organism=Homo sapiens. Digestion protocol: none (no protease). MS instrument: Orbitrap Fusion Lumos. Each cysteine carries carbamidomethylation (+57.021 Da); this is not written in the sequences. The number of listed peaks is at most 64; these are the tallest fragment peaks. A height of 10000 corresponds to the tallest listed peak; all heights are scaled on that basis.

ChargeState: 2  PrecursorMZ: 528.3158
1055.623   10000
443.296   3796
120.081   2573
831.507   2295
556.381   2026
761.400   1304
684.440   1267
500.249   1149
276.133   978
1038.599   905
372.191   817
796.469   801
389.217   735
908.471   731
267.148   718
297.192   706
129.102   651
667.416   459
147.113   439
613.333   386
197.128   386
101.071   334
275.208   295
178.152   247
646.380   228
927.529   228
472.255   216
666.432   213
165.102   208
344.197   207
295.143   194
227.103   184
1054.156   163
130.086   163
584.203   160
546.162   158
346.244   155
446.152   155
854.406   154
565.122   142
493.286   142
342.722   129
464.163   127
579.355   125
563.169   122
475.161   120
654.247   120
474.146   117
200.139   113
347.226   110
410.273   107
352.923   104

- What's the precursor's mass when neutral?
  Taking the proton mass 1.00728 off the m/z and then multiplying by 2 gives 1054.617 Da.

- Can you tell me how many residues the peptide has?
  9 amino acid residues.

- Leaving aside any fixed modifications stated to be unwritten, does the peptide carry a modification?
  Yes. On the peptide: cyclisation to pyroglutamate on the N-terminus.

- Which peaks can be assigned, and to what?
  {"101.071": "imm Q", "120.081": "imm F", "129.102": "y1-H2O", "130.086": "y1-NH3", "147.113": "y1", "197.128": "a2", "200.139": "int AK", "275.208": "y2", "276.133": "int FQ", "297.192": "int PAK", "342.722": "y6^2", "344.197": "a3", "346.244": "y3", "372.191": "b3", "389.217": "int LFQ", "410.273": "int LPAK", "443.296": "y4", "472.255": "a4", "500.249": "b4", "556.381": "y5", "613.333": "b5", "667.416": "y6-NH3", "684.440": "y6", "831.507": "y7", "1055.623": "p"}

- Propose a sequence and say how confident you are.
  * [Gln->pyro-Glu]-QLFQLPAKK 99%

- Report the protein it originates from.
  Mortality factor 4-like protein 2 (MORF4L2, Q15014), residues 145 to 153.

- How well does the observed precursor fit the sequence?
  Theory gives m/z 528.3160; the error is then -0.4 ppm.

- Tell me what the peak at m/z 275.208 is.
  The identity of the m/z 275.208 peak is y2: the last 2 residues (KK), charge 1+.